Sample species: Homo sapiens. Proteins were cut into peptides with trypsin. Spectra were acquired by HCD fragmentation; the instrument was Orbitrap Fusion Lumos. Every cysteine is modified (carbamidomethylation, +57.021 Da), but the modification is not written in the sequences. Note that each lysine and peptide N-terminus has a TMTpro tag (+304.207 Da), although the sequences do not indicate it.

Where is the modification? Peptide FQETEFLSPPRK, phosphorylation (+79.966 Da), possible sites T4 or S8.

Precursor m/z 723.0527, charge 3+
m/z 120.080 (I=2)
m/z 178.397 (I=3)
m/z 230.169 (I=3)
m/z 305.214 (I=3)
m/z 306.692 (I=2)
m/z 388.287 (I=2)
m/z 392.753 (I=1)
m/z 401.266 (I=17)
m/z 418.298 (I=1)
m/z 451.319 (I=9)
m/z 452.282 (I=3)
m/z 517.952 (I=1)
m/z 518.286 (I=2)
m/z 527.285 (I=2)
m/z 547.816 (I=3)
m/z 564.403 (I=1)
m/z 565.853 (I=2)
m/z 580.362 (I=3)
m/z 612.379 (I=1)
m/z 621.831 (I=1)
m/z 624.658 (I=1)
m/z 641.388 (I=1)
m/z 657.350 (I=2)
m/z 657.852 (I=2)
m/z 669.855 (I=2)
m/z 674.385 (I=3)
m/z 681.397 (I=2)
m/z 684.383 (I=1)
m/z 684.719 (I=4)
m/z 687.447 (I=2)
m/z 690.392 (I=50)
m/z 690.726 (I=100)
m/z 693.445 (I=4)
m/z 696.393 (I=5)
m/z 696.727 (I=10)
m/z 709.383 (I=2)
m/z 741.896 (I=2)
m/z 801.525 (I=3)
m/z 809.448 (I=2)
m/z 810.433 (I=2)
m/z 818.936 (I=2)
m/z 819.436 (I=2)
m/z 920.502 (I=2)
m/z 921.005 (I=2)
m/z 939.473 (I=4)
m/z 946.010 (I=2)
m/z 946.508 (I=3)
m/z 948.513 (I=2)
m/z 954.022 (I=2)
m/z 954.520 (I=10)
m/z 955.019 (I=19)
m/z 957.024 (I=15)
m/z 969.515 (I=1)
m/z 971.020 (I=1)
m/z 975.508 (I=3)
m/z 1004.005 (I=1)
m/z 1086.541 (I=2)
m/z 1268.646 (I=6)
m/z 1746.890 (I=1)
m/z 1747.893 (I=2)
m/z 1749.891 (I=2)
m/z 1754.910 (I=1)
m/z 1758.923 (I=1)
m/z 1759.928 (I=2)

ion(s): b4+ at 810.433, b5+ at 939.473 and b6+ at 1086.541 | fits: S8 | does not fit: T4. S8 is the modified position, so the peptide reads FQETEFLS[+79.9663]PPRK.

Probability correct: 99%
Identified fragments: 120.080: F immonium; 305.214: intact tag; 392.753: y4-NH3++; 401.266: y4++; 451.319: y1+; 452.282: b1+; 565.853: y7-H3PO4++; 687.447: y3-NH3+; 690.392: p-H3PO4+++; 690.726: p-H3PO4+++ M+1; 709.383: b3+; 801.525: y4+; 809.448: y11-H3PO4++; 810.433: b4+; 939.473: b5+; 1086.541: b6+; 1268.646: b8-H3PO4+